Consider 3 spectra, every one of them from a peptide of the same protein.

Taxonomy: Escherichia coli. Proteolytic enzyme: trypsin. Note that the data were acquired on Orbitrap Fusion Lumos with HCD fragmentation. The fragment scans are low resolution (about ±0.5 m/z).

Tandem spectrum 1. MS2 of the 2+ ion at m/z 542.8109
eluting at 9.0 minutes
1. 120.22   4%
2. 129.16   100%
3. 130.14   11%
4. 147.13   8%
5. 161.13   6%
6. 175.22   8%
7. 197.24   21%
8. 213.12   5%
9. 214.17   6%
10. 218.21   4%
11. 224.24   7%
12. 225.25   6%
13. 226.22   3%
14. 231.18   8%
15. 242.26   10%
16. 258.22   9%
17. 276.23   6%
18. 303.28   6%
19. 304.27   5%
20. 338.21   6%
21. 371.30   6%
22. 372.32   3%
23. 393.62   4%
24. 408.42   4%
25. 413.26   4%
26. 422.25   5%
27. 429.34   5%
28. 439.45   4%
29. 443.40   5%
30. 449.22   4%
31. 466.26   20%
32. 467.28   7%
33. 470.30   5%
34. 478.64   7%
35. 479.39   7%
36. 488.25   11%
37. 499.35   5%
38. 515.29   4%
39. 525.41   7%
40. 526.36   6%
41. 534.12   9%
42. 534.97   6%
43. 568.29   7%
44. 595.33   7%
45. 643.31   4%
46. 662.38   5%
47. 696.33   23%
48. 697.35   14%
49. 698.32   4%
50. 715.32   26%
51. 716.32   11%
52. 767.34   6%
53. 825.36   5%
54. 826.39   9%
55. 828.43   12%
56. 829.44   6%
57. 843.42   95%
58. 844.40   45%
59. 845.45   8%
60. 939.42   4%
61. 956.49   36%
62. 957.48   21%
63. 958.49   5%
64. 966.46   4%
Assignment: KIFTEYRK
P(correct): 0.99
Alternative assignments: none close
Explained peaks: 129.16 y_1-H2O | 147.13 y_1 | 214.17 a_2 | 224.24 b_2-H2O | 242.26 b_2 | 303.28 y_2 | 371.30 b_3-H2O | 422.25 y_6^2+ | 449.22 y_3-NH3 | 466.26 y_3 | 467.28 y_3 iso1 | 534.12 precursor-H2O^2+ | 595.33 y_4 | 696.33 y_5 | 825.36 y_6-H2O | 826.39 y_6-NH3 | 843.42 y_6 | 844.40 y_6 iso1 | 939.42 y_7-NH3 | 956.49 y_7 | 957.48 y_7 iso1

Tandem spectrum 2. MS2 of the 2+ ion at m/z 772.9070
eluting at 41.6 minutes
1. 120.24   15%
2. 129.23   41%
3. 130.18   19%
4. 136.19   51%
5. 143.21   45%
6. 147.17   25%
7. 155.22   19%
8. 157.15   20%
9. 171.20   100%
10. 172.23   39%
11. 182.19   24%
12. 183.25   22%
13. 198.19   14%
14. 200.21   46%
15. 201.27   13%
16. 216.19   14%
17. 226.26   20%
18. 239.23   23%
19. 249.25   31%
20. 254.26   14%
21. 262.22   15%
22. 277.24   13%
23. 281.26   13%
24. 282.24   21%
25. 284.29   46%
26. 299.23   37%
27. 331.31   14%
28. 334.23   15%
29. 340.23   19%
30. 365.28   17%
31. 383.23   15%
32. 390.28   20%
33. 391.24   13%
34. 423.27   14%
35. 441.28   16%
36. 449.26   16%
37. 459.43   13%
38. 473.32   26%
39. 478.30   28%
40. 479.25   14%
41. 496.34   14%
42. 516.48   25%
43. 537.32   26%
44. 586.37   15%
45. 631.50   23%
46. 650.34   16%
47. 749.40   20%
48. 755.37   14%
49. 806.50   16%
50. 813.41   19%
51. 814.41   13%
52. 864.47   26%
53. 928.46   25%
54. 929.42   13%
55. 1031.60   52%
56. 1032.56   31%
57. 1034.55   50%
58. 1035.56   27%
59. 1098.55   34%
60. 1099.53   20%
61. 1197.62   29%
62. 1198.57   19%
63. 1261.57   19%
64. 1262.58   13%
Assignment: VALYGIDYLM[Oxidation]KDK
P(correct): 0.99
Alternative assignments: none close
Explained peaks: 129.23 y_1-H2O | 136.19 Y immonium | 143.21 a_2 | 147.17 y_1 | 171.20 b_2 | 262.22 y_2 | 284.29 b_3 | 390.28 y_3 | 537.32 y_4 | 631.50 y_10^2+ | 650.34 y_5 | 813.41 y_6 | 928.46 y_7 | 929.42 y_7 iso1 | 1098.55 y_9 | 1099.53 y_9 iso1 | 1261.57 y_10 | 1262.58 y_10 iso1

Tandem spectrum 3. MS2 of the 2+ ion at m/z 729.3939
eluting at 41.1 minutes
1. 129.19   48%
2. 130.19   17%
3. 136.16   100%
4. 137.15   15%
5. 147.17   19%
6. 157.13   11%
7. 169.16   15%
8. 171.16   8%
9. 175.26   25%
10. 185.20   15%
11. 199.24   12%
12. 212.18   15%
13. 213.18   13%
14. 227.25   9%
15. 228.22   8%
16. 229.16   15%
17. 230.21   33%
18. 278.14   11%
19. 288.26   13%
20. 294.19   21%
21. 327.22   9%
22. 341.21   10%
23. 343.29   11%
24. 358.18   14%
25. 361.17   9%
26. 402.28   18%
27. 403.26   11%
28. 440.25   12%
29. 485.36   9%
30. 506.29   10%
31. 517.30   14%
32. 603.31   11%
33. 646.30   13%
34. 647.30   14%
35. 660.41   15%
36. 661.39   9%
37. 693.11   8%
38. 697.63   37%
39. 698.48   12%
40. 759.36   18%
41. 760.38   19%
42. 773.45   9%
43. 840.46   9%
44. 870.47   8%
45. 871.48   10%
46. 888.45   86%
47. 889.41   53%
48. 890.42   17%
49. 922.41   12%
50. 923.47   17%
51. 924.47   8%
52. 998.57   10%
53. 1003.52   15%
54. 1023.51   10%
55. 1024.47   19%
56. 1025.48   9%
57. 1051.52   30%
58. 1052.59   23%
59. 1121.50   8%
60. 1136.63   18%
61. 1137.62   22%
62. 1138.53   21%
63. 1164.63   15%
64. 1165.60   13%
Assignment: RVALYGIDYLM[Oxidation]K
P(correct): 0.99
Alternative assignments: none close
Explained peaks: 129.19 a_1 | 136.16 Y immonium | 147.17 y_1 | 294.19 y_2 | 327.22 b_3 | 440.25 b_4 | 603.31 b_5 | 660.41 b_6 | 773.45 b_7 | 870.47 b_8-H2O | 871.48 b_8-NH3 | 888.45 b_8 | 889.41 b_8 iso1 | 1051.52 b_9 | 1052.59 b_9 iso1 | 1136.63 a_10 | 1164.63 b_10 | 1165.60 b_10 iso1

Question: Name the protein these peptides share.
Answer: Formate acetyltransferase 1 (pflB, P09373).

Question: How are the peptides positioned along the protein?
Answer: KIFTEYRK (136-143), RVALYGIDYLMK (184-195), VALYGIDYLMKDK (185-197).

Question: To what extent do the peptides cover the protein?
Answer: The peptides cover 22 of the 760 residues, i.e. 3%.